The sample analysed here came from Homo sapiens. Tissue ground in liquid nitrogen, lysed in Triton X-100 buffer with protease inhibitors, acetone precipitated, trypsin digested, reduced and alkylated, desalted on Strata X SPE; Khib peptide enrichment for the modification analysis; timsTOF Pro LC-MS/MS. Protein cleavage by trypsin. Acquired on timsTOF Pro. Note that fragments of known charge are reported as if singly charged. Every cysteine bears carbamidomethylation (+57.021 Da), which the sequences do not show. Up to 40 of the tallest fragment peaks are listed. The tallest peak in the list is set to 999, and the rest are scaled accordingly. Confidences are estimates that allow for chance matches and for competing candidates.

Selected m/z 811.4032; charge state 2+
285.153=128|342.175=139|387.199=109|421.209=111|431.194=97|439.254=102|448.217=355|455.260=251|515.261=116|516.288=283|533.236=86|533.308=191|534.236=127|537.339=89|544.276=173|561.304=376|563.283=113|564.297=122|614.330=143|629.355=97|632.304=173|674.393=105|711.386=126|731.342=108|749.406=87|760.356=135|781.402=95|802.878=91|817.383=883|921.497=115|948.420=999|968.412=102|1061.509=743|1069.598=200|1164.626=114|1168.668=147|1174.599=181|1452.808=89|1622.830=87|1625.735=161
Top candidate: GLNYIIMGQVGEDGR (confident)
Mods: none | Calculated monoisotopic mass: 1620.7930 Da | Explained intensity: 59% | Backbone bonds with an ion: 8 of 14 | Protein: Procollagen C-endopeptidase enhancer 2 (PCOLCE2, Q9UKZ9) | Position in protein: 373-387 | Protein's organism: Homo sapiens | Observed mass: 1620.792 Da
Fragment annotation:
b(3): 285.15
b(4)-17: 431.19
b(4): 448.22
y(5): 533.24
a(5): 533.31
b(5)-17: 544.28
b(5): 561.30
y(6): 632.30
b(6): 674.39
y(7): 760.36
p-17^2: 802.88
y(8): 817.38
y(9): 948.42
y(10): 1061.51
y(11): 1174.60